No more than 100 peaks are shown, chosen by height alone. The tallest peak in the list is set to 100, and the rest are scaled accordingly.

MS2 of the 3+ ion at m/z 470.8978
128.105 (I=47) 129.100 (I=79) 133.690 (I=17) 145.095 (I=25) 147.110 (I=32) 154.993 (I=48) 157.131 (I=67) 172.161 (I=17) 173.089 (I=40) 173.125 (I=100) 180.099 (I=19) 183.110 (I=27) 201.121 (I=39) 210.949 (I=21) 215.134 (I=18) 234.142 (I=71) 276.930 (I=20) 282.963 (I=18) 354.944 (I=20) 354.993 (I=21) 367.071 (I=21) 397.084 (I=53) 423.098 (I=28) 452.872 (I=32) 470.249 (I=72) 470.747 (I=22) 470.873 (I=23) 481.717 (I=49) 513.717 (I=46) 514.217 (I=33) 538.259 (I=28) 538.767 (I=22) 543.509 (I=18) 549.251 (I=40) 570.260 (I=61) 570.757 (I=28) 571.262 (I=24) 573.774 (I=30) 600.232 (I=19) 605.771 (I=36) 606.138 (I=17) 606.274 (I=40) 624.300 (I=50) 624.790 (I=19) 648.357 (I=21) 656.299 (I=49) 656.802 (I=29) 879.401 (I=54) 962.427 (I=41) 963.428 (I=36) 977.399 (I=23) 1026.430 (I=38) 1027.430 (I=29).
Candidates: {"VTAIM[Oxidation]SDKGEESK": "99%"}
PTMs: oxidation on M5; Molecular formula: C57H99N15O24S; Calculated monoisotopic mass: 1409.6708 Da; Mass error: +0.5 ppm; Bond coverage: 8 of 12; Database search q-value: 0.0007; Precursor neutral mass: 1409.672 Da
Assigned peaks: 129.100: y1-H2O | 147.110: y1 | 173.089: y3-H2O 2+ | 173.125: a2 | 183.110: b2-H2O | 201.121: b2 | 234.142: y2 | 481.717: y9-CH4SO 2+ | 513.717: y9 2+ | 514.217: y9 2+ M+1 | 538.259: y10-CH4SO 2+ | 549.251: y5 | 570.260: y10 2+ | 570.757: y10 2+ M+1 | 571.262: y10 2+ M+2 | 573.774: y11-CH4SO 2+ | 605.771: y11 2+ | 606.274: y11 2+ M+1 | 624.300: y12-CH4SO 2+ | 656.299: y12 2+ | 656.802: y12 2+ M+1 | 879.401: y8 | 962.427: y9-CH4SO | 963.428: y9-CH4SO M+1 | 1026.430: y9 | 1027.430: y9 M+1

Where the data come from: The study identifies Nicotiana benthamiana proteins that bind RNA fragments or signal sequences involved in selective small-RNA accumulation. RNA baits were used to trap interacting proteins, which were then identified by LC-MS/MS. Recorded for this sample: organism: Nicotiana benthamiana. The proteins underwent trypsin digestion. Instrument = Orbitrap Exploris 480; fragmentation = HCD.